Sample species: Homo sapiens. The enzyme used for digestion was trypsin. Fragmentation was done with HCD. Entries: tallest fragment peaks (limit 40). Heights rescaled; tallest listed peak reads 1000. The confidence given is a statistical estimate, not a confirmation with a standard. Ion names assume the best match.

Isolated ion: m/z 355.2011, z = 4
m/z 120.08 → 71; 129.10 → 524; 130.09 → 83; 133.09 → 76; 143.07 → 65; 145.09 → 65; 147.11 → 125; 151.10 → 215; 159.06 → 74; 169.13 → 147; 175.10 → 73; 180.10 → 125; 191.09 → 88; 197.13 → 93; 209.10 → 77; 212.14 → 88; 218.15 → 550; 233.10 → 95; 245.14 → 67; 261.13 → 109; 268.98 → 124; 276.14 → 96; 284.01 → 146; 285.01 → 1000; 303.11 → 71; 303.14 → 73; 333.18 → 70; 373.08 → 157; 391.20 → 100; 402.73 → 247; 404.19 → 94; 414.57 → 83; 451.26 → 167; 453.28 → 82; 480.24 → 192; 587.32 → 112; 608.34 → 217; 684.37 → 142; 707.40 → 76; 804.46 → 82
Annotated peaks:
Imm-F: 120.08
y1-18: 129.10
y1-17: 130.09
y1: 147.11
b2-64: 197.13
y2: 218.15
b2: 261.13
y3: 333.18
internal-KFD: 391.20
y7(2+): 402.73
internal-M[Oxidation]KQ: 404.19
y8(2+): 451.26
b4-64: 453.28
y4: 480.24
internal-PVKFD: 587.32
y5: 608.34
internal-PPVKFD: 684.37
y6: 707.40
y7: 804.46
First choice: IM[Oxidation]KQPPVKFDAK
P(correct): 0.99
Formula: C65H108N16O17S; Explained intensity: 51%; Backbone bonds with an ion: 9 of 11; Species: Homo sapiens; Order not shown by the fragments: I1-M2, K3-Q4